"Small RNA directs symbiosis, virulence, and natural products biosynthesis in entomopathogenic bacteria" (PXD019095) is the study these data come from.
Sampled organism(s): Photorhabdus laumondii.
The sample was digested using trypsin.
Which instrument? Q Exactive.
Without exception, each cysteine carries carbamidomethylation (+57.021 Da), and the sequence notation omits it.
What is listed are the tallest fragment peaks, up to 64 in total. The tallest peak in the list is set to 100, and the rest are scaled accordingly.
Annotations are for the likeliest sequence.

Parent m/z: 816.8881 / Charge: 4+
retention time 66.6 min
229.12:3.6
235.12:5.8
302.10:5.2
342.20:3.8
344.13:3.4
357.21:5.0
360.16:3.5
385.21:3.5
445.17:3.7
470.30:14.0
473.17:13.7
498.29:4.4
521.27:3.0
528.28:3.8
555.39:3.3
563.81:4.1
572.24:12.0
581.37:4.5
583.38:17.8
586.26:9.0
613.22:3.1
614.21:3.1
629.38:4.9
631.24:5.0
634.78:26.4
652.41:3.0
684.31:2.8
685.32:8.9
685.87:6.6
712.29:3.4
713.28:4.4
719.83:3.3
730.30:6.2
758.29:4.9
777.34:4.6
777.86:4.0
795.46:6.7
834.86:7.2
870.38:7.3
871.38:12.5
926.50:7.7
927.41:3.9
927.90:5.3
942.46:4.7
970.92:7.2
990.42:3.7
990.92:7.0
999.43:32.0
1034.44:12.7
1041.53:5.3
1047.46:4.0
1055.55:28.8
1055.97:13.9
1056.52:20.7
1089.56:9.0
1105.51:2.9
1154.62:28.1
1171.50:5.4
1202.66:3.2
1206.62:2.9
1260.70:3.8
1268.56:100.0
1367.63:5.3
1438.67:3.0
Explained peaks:
y5	758.29
y6 +L	871.38
y7 +Y	1034.44
y8 +H	1171.50
y8^2	586.26
y9 +P	1268.56
y9^2	634.78
y10 +V	1367.63
y10^2	684.31
y11 +A	1438.67
y11^2	719.83
y12^2 +D	777.34
y13^2 +D	834.86
y14^2 +A	870.38
y15^2 +N	927.41
y16^2 +S	970.92
y17^2 +G	999.43
y18^2 +I	1055.97
y19^2 +V	1105.51
b3 +LKD	357.21
b4 +I	470.30
b5 +L	583.38
b7 +PD	795.46
b8 +M	926.50
b9 +E	1055.55
b9^2	528.28
b10 +V	1154.62
y17-H2O^2	990.42
y17-NH3^2	990.92
y18-NH3^2	1047.46
a5	555.39
int PH	235.12
int ADD	302.10
int DIL	342.20
int PDM	344.13
int MEV	360.16
int PDME	473.17
int PDMEV	572.24
int PDMEVI	685.32
y12^2 M+1	777.86
y15^2 M+1	927.90
Proposed sequence: LKDILPDMEVIGSNADDAVPHYLCEMYR (confident, 99%)
Mods: only the fixed ones
Formula: C142H222N36O46S3
Intensity explained: 80%
Protein: Sugar/pyridoxal phosphate phosphatase YigL (yigL, A0A6L9JN46)
Location: 238-265